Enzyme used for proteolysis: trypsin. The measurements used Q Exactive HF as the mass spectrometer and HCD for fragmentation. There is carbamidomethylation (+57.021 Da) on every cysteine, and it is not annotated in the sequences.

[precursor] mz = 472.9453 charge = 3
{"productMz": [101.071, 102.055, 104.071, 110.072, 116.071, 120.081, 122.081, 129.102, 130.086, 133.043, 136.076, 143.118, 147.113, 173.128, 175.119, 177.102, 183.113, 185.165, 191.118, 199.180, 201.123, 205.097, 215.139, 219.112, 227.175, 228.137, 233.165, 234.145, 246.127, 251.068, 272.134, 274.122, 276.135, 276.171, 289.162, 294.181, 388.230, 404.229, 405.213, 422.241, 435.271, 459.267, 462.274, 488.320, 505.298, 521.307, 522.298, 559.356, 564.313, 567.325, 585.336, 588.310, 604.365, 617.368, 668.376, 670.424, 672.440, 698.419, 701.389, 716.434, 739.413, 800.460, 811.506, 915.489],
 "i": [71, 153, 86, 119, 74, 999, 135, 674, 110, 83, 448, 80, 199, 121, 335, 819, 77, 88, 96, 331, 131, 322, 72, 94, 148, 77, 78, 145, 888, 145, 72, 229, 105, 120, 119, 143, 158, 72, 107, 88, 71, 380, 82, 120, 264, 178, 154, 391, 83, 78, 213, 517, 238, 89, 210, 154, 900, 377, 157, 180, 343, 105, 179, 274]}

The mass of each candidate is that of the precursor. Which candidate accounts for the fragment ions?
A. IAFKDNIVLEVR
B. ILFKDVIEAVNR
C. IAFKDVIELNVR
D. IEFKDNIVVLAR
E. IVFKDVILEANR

Final answer: B, ILFKDVIEAVNR.

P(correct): 0.99
Fragment matches: Imm-E = 102.055 | Imm-F = 120.081 | y1 = 175.119 | a2 = 199.180 | b2 = 227.175 | y2-NH3 = 272.134 | y2 = 289.162 | y3 = 388.230 | y4 = 459.267 | y9++ = 522.298 | y5 = 588.310 | b5 = 617.368 | b6-H2O = 698.419 | y6 = 701.389 | b6 = 716.434 | y7 = 800.460 | b7-H2O = 811.506 | y8 = 915.489